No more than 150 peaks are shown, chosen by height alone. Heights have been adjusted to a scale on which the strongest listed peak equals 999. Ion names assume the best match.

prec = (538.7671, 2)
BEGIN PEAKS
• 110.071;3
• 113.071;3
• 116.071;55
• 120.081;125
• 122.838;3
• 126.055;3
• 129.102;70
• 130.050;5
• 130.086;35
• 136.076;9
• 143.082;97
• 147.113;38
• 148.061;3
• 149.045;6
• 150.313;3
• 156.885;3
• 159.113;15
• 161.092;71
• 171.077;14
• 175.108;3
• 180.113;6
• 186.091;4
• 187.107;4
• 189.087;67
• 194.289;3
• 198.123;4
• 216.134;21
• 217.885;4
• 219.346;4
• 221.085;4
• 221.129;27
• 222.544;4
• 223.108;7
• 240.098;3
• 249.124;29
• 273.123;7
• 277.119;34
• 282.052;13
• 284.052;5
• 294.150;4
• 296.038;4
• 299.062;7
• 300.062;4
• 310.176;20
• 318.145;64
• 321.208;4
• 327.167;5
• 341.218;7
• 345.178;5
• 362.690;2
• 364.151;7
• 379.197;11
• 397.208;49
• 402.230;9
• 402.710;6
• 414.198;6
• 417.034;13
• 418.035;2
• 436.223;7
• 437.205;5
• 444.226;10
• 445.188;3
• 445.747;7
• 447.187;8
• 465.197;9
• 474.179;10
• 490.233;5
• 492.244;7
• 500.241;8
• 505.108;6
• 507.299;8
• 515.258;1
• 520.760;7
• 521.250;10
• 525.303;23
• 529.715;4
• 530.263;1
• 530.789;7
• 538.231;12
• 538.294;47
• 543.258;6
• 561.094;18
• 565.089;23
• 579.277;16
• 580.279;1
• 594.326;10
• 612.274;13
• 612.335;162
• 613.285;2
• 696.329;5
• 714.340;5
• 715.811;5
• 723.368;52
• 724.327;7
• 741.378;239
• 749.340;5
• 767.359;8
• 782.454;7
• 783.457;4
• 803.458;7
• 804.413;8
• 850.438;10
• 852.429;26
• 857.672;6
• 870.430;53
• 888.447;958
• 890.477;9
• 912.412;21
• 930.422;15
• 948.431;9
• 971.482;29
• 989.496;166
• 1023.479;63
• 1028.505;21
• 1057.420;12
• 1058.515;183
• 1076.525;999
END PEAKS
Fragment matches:
1076.525 → prec
888.447 → y7
741.378 → y6
989.496 → y8
612.335 → y5
120.081 → imm F
161.092 → a2
129.102 → y1-18
189.087 → b2
318.145 → b3-18
870.430 → y7-18
723.368 → y6-18
397.208 → y3
147.113 → y1
130.086 → y1-17
277.119 → int FE
249.124 → int TF
971.482 → y8-18
221.129 → int TF-28
525.303 → y4
912.412 → b8-18
216.134 → int SK
310.176 → y2
930.422 → b8
171.077 → b2-18
379.197 → y3-18
594.326 → y5-18
465.197 → b4
136.076 → imm Y
447.187 → b4-18
767.359 → b7
364.151 → int FES
492.244 → int FESK
749.340 → b7-18
437.205 → a4
327.167 → int ESK-18
345.178 → int ESK
198.123 → int SK-18
Peptide candidates: {"STFESKSYK": "99%"}
Modifications: none
Elemental formula: C48H73N11O17
Monoisotopic mass: 1075.5186 Da
Intensity explained: 78%
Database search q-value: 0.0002
Source protein: Fibrinogen alpha chain (FGA, P02671)
Organism: Homo sapiens
Precursor neutral mass: 1075.520 Da
Residues whose order the peaks leave open: none

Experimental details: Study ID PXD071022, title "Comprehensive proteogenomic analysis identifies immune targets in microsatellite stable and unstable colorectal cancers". Sample source (organism): Homo sapiens. The sample: material: primary tumor tissue (colon); clinical group: colorectal adenocarcinoma; extract: HLA class I peptides (W6/32 immunoprecipitation). The samples were not digested with a protease. Spectra were acquired on Orbitrap Ascend.